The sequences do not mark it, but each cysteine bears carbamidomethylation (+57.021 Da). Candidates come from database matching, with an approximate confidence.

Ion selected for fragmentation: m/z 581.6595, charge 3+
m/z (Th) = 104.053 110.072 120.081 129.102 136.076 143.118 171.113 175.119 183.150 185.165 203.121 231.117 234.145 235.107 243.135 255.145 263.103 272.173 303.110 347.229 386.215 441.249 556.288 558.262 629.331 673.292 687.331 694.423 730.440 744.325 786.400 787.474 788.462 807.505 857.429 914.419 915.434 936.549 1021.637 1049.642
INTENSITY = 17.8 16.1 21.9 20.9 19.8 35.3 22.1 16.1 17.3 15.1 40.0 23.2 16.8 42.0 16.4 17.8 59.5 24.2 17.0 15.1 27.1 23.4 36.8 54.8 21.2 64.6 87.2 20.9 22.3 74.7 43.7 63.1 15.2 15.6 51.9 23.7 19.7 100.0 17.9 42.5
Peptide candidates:
1) HGVVYMVAVGGAAALISK - 90%
Molecular formula: C79H131N21O21S; Calculated mass: 1741.9549 Da; Mass error: +1.0 ppm; Cleavages seen: 8 of 17; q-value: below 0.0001; Taxon: Helicobacter cinaedi
Interpreted peaks:
  234.145 y2 +SK
  347.229 y3 +I
  730.440 y8
  787.474 y9 +G
  556.288 b5
  687.331 b6 +M
  786.400 b7 +V
  857.429 b8 +A
  129.102 y1-H2O
  104.053 imm M
  110.072 imm H
  136.076 imm Y

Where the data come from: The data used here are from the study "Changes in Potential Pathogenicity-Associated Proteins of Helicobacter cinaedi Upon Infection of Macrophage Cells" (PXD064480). The material is from Helicobacter cinaedi CCUG 18818 = ATCC BAA-847. Sample conditions: strain: ATCC BAA-847. Proteins were subjected to digestion with trypsin. Measurements were performed with Q Exactive HF as the instrument.